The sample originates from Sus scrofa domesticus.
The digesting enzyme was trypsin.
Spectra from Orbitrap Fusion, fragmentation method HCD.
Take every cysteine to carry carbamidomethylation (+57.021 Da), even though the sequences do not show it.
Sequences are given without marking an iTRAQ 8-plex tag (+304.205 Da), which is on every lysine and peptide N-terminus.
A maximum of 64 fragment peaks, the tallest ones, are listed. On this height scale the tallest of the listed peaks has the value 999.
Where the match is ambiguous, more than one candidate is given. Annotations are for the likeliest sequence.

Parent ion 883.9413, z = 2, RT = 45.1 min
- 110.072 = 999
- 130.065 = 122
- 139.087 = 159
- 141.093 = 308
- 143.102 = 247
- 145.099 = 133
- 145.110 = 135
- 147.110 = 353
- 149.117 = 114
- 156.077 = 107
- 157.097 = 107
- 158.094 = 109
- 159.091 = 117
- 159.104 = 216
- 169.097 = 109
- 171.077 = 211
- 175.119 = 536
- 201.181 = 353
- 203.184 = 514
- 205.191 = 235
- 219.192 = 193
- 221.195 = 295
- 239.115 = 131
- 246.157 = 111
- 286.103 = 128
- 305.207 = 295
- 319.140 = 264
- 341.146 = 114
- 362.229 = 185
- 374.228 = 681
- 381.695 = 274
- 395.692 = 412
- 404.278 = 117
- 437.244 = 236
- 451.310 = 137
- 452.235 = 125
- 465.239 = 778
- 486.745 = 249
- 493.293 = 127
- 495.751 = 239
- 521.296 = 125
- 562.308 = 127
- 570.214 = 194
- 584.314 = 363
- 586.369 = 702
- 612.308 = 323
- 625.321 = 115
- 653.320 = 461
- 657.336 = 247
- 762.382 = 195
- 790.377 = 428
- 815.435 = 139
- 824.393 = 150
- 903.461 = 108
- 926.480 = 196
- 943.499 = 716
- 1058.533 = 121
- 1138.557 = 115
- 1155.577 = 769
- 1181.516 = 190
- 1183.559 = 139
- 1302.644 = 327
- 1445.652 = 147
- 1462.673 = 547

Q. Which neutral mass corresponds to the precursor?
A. 1765.868 Da. Working: subtract the proton mass 1.00728 from the m/z, then multiply by 2.

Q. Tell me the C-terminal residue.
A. Arginine, i.e. R.

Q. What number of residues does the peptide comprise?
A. The peptide has 12 residues.

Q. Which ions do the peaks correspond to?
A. y1 +R at 175.12 | y2 +A at 246.16 | y5 +VIQ at 586.37 | y7 +ND at 815.44 | y8 +Q at 943.50 | y9 +D at 1058.53 | y10 +P at 1155.58 | y11 +F at 1302.64 | b1 +C at 465.24 | b2 +F at 612.31 | b4 +PD at 824.39 | b7 +QND at 1181.52 | y1-NH3 at 158.09 | y8-NH3 at 926.48 | y10-NH3 at 1138.56 | a1 at 437.24 | a2 at 584.31 | internal-PDQ at 341.15 | internal-PDQND at 570.21

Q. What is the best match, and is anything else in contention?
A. CFPDQNDVIQAR (99%)

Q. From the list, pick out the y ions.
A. y1, y2, y5, y7, y8, y9, y10 and y11.

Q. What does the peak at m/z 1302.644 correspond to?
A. It is y11 at m/z 1302.644: the last 11 residues (FPDQNDVIQAR), charge 1+.

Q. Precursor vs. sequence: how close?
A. Calculation gives m/z 883.9435, hence an error of -2.5 ppm.